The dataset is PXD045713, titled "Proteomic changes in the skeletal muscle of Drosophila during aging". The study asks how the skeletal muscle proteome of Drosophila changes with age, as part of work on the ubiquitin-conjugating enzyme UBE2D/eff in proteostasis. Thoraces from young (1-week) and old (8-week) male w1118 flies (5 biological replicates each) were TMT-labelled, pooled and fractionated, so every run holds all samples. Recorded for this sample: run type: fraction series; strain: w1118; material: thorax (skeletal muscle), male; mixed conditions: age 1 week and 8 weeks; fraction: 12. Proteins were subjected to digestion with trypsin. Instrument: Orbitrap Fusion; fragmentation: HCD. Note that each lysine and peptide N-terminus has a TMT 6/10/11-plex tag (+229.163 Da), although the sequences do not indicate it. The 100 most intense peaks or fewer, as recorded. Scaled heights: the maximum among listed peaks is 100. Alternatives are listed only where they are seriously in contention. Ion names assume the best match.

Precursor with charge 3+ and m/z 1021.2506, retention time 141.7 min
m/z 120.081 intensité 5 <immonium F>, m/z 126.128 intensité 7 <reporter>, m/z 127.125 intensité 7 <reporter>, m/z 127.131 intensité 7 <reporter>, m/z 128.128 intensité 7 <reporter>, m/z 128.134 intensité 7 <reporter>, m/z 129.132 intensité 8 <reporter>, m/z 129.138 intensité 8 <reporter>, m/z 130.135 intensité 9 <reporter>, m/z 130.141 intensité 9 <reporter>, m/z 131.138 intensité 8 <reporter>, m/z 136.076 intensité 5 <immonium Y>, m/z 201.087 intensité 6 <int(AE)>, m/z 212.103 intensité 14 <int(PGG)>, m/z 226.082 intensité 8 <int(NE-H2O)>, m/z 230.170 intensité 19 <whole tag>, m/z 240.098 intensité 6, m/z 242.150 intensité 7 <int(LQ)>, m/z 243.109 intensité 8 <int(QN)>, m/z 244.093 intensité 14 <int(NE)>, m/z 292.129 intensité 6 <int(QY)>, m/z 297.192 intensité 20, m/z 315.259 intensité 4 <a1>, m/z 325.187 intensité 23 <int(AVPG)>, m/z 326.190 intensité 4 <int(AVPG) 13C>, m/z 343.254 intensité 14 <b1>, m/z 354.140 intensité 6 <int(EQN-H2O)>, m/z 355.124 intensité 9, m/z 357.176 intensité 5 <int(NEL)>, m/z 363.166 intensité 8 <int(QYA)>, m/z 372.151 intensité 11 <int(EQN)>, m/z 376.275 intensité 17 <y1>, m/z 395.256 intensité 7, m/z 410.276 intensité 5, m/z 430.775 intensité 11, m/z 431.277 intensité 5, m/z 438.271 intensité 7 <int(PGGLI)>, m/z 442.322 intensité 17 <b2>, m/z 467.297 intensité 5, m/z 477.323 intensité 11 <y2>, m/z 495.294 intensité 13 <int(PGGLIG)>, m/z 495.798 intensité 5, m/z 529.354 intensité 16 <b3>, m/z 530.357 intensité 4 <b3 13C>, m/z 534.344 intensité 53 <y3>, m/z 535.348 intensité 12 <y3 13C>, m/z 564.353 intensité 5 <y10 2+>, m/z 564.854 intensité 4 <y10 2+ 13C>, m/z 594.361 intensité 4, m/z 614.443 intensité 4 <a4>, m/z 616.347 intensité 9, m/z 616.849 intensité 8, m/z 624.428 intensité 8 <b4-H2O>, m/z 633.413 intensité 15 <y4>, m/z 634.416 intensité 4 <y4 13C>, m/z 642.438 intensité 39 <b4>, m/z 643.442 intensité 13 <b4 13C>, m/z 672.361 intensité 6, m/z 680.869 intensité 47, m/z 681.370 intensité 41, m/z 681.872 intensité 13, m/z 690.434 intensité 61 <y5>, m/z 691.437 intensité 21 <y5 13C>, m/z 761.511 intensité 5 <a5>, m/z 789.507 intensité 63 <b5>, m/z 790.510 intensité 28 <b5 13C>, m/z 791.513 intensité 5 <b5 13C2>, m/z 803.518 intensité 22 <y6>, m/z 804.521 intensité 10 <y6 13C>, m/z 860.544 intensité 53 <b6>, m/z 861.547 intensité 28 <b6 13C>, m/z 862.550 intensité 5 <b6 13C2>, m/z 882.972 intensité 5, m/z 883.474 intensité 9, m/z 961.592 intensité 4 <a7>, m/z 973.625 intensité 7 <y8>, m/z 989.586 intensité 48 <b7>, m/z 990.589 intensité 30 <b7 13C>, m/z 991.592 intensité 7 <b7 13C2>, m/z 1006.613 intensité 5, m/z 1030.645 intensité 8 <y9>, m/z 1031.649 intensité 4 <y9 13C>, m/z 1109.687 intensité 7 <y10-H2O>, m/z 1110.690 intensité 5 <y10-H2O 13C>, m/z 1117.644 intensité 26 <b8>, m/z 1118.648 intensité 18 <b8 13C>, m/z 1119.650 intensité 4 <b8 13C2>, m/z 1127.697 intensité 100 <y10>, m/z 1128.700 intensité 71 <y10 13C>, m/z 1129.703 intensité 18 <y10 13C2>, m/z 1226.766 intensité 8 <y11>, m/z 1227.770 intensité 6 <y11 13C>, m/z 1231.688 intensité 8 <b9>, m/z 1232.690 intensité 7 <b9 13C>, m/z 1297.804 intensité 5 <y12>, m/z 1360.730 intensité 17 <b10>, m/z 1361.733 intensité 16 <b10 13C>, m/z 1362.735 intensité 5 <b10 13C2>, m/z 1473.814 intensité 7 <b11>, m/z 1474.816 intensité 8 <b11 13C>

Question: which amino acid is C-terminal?
Lysine, written K.

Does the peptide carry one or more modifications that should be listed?
No modifications to list.

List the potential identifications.
IVSLFAEQNELQYAVPGGLIGVGTK (confident)

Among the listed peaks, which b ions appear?
b1, b2, b3, b4, b5, b6, b7, b8, b9, b10 and b11.

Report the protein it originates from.
Eukaryotic translation initiation factor 2 subunit 3 (eIF2gamma, Q24208), residues 317 to 341.